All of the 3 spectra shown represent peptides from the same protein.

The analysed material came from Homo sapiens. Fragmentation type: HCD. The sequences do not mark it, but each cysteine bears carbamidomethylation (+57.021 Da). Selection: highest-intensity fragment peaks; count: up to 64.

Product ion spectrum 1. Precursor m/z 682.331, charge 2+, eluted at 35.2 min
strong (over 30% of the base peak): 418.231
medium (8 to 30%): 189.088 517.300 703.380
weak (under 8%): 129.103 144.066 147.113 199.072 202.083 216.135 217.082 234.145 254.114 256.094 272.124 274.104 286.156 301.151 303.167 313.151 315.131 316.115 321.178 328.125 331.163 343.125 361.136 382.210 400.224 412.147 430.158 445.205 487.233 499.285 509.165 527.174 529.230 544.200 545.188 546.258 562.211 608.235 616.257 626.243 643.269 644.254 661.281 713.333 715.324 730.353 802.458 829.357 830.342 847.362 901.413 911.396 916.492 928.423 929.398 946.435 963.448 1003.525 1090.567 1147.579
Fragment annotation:
147.113	y1
234.145	y2
321.178	y3
418.231	y4
517.300	y5
703.380	y6
916.492	y8
1003.525	y9
1147.579	y11
217.082	b2
274.104	b3
361.136	b4
562.211	b6
661.281	b7
847.362	b8
946.435	b9
129.103	y1-H2O
216.135	y2-H2O
303.167	y3-H2O
400.224	y4-H2O
499.285	y5-H2O
199.072	b2-H2O
256.094	b3-H2O
343.125	b4-H2O
430.158	b5-H2O
544.200	b6-H2O
545.188	b6-NH3
643.269	b7-H2O
644.254	b7-NH3
829.357	b8-H2O
830.342	b8-NH3
928.423	b9-H2O
929.398	b9-NH3
189.088	a2
202.083	SN internal
254.114	PSS-H2O internal
272.124	PSS internal
286.156	VW internal
301.151	SNV internal
487.233	SNVW internal
Candidates, best first: {"DTGSSNVWVPSSK": 0.99}

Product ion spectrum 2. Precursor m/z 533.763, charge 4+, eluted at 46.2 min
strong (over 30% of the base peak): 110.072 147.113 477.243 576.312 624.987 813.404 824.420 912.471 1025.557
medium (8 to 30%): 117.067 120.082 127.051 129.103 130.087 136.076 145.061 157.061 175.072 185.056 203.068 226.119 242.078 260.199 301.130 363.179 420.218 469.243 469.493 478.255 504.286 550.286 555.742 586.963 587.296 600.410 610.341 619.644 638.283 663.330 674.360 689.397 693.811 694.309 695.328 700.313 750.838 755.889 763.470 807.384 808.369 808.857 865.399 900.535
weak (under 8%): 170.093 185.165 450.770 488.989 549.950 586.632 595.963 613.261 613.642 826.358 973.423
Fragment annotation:
147.113	y1
260.199	y2
600.410	y5
763.470	y6
900.535	y7
450.770	y7^2
674.360	y11^2
755.889	y12^2
824.420	y13^2
549.950	y13^3
624.987	y15^3
663.330	y16^3
145.061	b2
129.103	y1-H2O
130.087	y1-NH3
127.051	b2-H2O
242.078	b3-H2O
117.067	a2
363.179	PQH internal
504.286	YINL internal
110.072	H immonium
120.082	F immonium
136.076	Y immonium
550.286	y13^3+i
Candidates, best first: {"GSDPQHYEGNFHYINLIK": 0.99}

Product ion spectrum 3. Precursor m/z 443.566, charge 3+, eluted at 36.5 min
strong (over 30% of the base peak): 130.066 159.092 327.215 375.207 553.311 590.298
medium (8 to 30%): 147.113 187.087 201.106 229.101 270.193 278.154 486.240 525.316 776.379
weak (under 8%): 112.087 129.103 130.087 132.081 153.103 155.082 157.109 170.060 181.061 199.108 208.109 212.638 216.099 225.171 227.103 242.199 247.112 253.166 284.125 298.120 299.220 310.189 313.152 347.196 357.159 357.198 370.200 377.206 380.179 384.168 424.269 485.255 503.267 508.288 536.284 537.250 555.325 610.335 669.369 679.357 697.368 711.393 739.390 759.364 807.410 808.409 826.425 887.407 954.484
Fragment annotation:
147.113	y1
278.154	y2
375.207	y3
503.267	y4
590.298	y5
776.379	y6
270.193	b2
327.215	b3
424.269	b4
212.638	b4^2
553.311	b5
739.390	b6
370.200	b6^2
826.425	b7
954.484	b8
129.103	y1-H2O
130.087	y1-NH3
357.198	y3-H2O
485.255	y4-H2O
486.240	y4-NH3
380.179	y6-NH3^2
887.407	y7-H2O
253.166	b2-NH3
310.189	b3-NH3
536.284	b5-NH3
808.409	b7-H2O
242.199	a2
299.220	a3
525.316	a5
711.393	a6
155.082	GP internal
199.108	PE-CO internal
201.106	PM-CO internal
216.099	SQ internal
227.103	PE internal
229.101	PM internal
284.125	GPE internal
313.152	SQP internal
357.159	QPM internal
112.087	R-NH3 immonium
159.092	W immonium
Candidates, best first: {"RLGPEWSQPMK": 0.99}

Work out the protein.
Renin (REN, P00797).

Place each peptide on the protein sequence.
RLGPEWSQPMK (55-65), DTGSSNVWVPSSK (104-116), GSDPQHYEGNFHYINLIK (246-263).

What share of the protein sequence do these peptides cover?
The peptides include 42 of the 406 residues of the protein (10%).